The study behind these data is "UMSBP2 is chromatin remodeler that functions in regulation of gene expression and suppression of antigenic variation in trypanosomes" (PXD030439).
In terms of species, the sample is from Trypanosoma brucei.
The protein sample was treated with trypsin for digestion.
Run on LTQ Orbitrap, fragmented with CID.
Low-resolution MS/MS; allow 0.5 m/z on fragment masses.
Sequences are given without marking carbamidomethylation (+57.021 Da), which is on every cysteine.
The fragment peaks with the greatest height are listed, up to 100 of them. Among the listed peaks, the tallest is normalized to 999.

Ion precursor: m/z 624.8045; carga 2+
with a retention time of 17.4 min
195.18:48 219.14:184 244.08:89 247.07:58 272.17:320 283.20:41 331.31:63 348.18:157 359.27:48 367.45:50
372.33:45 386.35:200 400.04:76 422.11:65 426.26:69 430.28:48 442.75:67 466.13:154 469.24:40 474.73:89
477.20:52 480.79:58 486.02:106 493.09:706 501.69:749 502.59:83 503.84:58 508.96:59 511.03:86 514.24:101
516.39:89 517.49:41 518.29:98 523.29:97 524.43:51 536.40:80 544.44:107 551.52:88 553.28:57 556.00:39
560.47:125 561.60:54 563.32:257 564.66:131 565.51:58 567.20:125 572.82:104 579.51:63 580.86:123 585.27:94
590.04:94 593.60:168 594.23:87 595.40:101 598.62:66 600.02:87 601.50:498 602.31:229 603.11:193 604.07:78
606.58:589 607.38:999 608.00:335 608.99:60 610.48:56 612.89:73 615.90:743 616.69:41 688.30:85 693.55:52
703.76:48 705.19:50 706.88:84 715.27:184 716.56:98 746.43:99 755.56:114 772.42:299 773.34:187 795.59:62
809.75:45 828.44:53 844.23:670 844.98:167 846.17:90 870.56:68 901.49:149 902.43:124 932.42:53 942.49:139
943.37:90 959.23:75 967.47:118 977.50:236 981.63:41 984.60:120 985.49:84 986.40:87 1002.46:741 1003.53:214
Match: FVTEGNGGTNPR
Assignment confidence: secure
Chemical formula: C52H81N17O19
Precursor error: +4.0 ppm
Share of listed intensity explained: 36%
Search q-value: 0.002
From protein: Phosphoacetylglucosamine mutase (Tb08.25L8.80, Q57XH7)
Neutral mass: 1247.594 Da
Residues whose order the peaks leave open: G8-T9, P11-R12
Peak assignments:
m/z 272.17: y2
m/z 386.35: y3
m/z 544.44: y5
m/z 601.50: y6
m/z 715.27: y7
m/z 772.42: y8
m/z 901.49: y9
m/z 1002.46: y10
m/z 501.69: y10^2
m/z 551.52: y11^2
m/z 348.18: b3
m/z 477.20: b4
m/z 977.50: b10
m/z 469.24: y4-H2O
m/z 688.30: b7-NH3
m/z 219.14: a2
m/z 615.90: p-H2O^2
m/z 602.31: y6 13C
m/z 773.34: y8 13C
m/z 1003.53: y10 13C